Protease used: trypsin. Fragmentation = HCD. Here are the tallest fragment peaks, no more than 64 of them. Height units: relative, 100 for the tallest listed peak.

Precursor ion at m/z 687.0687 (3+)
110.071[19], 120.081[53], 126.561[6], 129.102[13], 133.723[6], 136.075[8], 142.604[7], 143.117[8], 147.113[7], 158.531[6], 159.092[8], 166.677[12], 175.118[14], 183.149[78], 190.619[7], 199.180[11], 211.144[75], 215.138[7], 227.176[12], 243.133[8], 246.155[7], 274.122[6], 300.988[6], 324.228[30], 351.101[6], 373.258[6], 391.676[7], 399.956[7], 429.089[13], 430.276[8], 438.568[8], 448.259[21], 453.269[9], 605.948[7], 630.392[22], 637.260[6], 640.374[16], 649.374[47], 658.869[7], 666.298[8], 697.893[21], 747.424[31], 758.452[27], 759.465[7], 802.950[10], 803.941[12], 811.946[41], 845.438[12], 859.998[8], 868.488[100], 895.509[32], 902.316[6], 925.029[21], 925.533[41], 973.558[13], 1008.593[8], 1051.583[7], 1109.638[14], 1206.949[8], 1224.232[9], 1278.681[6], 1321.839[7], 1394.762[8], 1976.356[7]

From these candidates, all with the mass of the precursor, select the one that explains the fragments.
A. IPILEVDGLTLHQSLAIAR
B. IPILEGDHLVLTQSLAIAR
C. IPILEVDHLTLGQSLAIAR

A.

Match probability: 99%
Fragment matches: 175.12 -> y1; 246.16 -> y2; 430.28 -> y4; 630.39 -> y6; 758.45 -> y7; 895.51 -> y8; 448.26 -> y8^2; 1008.59 -> y9; 1109.64 -> y10; 640.37 -> y12^2; 1394.76 -> y13; 697.89 -> y13^2; 747.42 -> y14^2; 811.95 -> y15^2; 868.49 -> y16^2; 925.03 -> y17^2; 973.56 -> y18^2; 649.37 -> y18^3; 211.14 -> b2; 324.23 -> b3; 802.95 -> y15-H2O^2; 183.15 -> a2; 199.18 -> int IL-CO; 215.14 -> int LT; 227.18 -> int IL; 243.13 -> int LE; 453.27 -> int PILE; 110.07 -> immonium H; 925.53 -> y17^2+i